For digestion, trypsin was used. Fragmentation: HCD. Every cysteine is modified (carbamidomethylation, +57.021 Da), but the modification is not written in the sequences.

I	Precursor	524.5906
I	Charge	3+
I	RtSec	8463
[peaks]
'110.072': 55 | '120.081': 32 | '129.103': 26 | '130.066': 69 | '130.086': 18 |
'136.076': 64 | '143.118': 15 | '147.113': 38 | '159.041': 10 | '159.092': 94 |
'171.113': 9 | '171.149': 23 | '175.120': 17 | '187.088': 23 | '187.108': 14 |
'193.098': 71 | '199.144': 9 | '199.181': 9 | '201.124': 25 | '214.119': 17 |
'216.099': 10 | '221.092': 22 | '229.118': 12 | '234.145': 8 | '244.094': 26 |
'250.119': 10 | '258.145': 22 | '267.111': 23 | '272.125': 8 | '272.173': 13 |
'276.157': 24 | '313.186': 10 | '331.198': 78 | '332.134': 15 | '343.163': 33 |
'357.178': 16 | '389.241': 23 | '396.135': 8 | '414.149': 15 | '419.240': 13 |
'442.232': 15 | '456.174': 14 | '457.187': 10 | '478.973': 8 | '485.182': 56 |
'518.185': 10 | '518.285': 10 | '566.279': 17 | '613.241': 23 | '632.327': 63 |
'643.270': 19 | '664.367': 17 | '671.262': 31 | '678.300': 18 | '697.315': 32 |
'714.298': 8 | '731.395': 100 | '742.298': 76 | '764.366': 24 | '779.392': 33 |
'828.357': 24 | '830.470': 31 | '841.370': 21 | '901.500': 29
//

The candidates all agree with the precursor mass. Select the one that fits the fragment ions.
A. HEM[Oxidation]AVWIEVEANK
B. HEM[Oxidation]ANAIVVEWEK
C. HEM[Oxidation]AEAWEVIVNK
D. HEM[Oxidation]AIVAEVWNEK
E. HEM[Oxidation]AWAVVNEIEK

E, which is HEM[Oxidation]AWAVVNEIEK. Counting the matched b and y ions gives 4 for A, 5 for B, 4 for C, 5 for D and 14 for E.

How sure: 99%
Annotation: 110.072 is immonium H, 129.103 is y1-H2O, 130.066 is y2-NH3 2+, 130.086 is y1-NH3, 143.118 is int. AV-CO, 147.113 is y1, 159.092 is immonium W, 171.113 is int. AV, 171.149 is int. VV-CO, 199.144 is int. VV, 214.119 is int. VN, 216.099 is int. NE-CO, 244.094 is int. NE, 258.145 is y2-H2O, 267.111 is b2, 276.157 is y2, 313.186 is int. VVN, 343.163 is int. VNE, 357.178 is int. NEI, 389.241 is y3, 396.135 is b3-H2O, 414.149 is b3, 442.232 is int. VVNE, 457.187 is a4, 485.182 is b4, 518.285 is y4, 632.327 is y5, 643.270 is a5, 671.262 is b5, 678.300 is b6-CH4SO, 731.395 is y6, 742.298 is b6, 830.470 is y7, 841.370 is b7, 901.500 is y8